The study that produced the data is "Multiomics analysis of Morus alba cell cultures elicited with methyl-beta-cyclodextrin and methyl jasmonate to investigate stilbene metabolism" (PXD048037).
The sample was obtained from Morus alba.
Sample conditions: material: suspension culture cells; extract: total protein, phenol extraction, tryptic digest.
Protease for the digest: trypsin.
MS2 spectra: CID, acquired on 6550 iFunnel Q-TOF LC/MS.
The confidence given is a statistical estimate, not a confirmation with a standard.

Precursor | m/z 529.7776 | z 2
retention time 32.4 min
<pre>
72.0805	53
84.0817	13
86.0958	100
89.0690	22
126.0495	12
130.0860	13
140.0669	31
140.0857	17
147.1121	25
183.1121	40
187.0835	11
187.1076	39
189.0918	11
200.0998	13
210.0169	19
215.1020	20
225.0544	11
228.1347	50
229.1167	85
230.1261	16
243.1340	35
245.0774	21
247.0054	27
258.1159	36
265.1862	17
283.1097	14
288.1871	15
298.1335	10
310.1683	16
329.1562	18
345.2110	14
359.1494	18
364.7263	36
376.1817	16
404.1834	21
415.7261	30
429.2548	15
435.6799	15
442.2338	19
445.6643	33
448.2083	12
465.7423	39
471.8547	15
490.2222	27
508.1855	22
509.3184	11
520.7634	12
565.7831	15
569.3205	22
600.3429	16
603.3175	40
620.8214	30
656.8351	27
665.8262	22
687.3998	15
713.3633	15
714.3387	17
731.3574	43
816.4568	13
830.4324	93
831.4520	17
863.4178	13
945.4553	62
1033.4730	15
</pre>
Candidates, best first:
1. IDVQLNNDK 99%
Mods: none
Monoisotopic mass: 1057.5404 Da
Share of listed intensity explained: 49%
Cleavages seen: 7 of 8
Order not shown by the fragments: N7-D8
Peak annotations:
<pre>
72.0805	53 (immonium V)
84.0817	13 (immonium K-NH3)
86.0958	100 (immonium L/I)
89.0690	22 (?)
126.0495	12 (?)
130.0860	13 (y1-NH3)
140.0669	31 (?)
140.0857	17 (?)
147.1121	25 (y1)
183.1121	40 (?)
187.0835	11 (?)
187.1076	39 (int(DV-CO))
189.0918	11 (?)
200.0998	13 (?)
210.0169	19 (?)
215.1020	20 (int(DV))
225.0544	11 (?)
228.1347	50 (int(VQ))
229.1167	85 (b2)
230.1261	16 (?)
243.1340	35 (?)
245.0774	21 (?)
247.0054	27 (?)
258.1159	36 (?)
265.1862	17 (?)
283.1097	14 (?)
288.1871	15 (?)
298.1335	10 (?)
310.1683	16 (b3-H2O)
329.1562	18 (?)
345.2110	14 (?)
359.1494	18 (y3-NH3)
364.7263	36 (?)
376.1817	16 (y3)
404.1834	21 (?)
415.7261	30 (y7++)
429.2548	15 (?)
435.6799	15 (?)
442.2338	19 (?)
445.6643	33 (?)
448.2083	12 (?)
465.7423	39 (?)
471.8547	15 (?)
490.2222	27 (y4)
508.1855	22 (?)
509.3184	11 (?)
520.7634	12 (prec-H2O++)
565.7831	15 (?)
569.3205	22 (b5)
600.3429	16 (?)
603.3175	40 (y5)
620.8214	30 (?)
656.8351	27 (?)
665.8262	22 (?)
687.3998	15 (?)
713.3633	15 (y6-H2O)
714.3387	17 (y6-NH3)
731.3574	43 (y6)
816.4568	13 (?)
830.4324	93 (y7)
831.4520	17 (?)
863.4178	13 (?)
945.4553	62 (y8)
1033.4730	15 (?)
</pre>